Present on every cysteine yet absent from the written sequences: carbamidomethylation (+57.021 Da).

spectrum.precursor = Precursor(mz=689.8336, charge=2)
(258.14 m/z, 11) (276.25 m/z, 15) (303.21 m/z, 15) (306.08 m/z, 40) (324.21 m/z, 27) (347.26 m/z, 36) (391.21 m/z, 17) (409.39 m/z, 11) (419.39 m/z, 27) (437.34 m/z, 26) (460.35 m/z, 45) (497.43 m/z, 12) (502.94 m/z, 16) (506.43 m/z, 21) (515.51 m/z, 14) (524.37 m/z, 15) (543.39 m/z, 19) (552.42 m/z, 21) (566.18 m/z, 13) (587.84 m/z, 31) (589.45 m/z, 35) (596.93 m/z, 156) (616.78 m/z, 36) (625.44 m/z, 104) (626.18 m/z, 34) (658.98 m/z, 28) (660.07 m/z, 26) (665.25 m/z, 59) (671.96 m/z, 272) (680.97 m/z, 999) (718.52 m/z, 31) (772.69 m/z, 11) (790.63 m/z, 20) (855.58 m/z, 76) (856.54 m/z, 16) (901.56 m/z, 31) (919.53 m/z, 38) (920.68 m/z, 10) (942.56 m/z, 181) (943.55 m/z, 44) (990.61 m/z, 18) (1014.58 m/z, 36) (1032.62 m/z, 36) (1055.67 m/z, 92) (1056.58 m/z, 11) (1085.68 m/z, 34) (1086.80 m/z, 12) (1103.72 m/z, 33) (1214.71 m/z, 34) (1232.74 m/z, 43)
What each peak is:
y2 276.25
b3 324.21
y3 347.26
b4 437.34
y4 460.35
b5-H2O 506.43
b5 524.37
b10++ 552.42
y5 589.45
y10++ 596.93
y11++ 625.44
prec-H2O++ 680.97
y6 718.52
y7 855.58
y7 13C 856.54
b8-H2O 901.56
b8 919.53
b8 13C 920.68
y8 942.56
y8 13C 943.55
b9-H2O 1014.58
b9 1032.62
y9 1055.67
y9 13C 1056.58
b10-H2O 1085.68
b10-H2O 13C 1086.80
b10 1103.72
b11-H2O 1214.71
Candidates: {"EGHLSHEEIAEK": "99%"}
PTMs: none; Precursor error: +0.1 ppm; Matched intensity: 74%; Protein match: RNA polymerase sigma factor SigA (sigA, P0A0I8); Organism: Staphylococcus aureus

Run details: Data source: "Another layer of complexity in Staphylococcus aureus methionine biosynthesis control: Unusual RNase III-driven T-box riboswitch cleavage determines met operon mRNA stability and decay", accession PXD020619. Origin (species): Staphylococcus aureus subsp. aureus str. Newman. The sample: strain: Newman; material: cells; medium: chemically defined medium without methionine; treatment: methionine addition after methionine deprivation; dose: 10 mM methionine. Proteins were digested with trypsin. Fragment masses are of low resolution, good to about 0.5 m/z.